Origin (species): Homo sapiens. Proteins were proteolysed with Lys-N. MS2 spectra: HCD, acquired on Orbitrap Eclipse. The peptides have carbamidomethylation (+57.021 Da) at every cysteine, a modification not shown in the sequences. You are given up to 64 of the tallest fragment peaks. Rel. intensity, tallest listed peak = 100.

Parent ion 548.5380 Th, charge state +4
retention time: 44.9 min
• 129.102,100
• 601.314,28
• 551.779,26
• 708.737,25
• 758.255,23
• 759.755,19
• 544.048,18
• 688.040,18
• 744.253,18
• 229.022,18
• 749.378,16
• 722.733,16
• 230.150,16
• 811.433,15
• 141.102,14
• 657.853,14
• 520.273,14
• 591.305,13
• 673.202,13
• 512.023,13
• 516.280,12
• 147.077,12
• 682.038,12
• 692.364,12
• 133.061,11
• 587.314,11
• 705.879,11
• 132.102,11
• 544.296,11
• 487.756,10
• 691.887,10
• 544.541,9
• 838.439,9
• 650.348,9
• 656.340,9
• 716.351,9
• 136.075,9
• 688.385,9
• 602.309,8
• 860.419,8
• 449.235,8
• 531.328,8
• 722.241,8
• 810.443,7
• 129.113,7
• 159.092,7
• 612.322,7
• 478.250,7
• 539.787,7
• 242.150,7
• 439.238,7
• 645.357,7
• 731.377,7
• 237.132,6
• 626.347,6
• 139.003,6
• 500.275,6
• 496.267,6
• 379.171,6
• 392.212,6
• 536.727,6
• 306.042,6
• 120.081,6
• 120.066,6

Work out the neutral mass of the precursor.
The expression (m/z − 1.00728) × 4 evaluates to 2190.123 Da.

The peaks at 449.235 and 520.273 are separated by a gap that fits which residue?
Between the peaks lies a gap of 71.038, matching alanine (A), for which the residue mass is 71.037.

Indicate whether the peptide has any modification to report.
None.

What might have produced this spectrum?
KQTKPEFDQVLQGTAASTKN
Estimated probability: 99%

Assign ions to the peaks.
{"120.081": "b2-H2O 2+", "133.061": "y1", "449.235": "y4", "487.756": "b8 2+", "520.273": "y5", "551.779": "b9 2+", "591.305": "y6", "601.314": "b10 2+", "657.853": "b11 2+", "692.364": "y7", "731.377": "y8-H2O", "749.378": "y8", "860.419": "y9-NH3"}

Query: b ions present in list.
b8, b9, b10 and b11.

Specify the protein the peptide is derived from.
Exocyst complex component 7 (EXOC7, Q9UPT5), residues 440 to 459.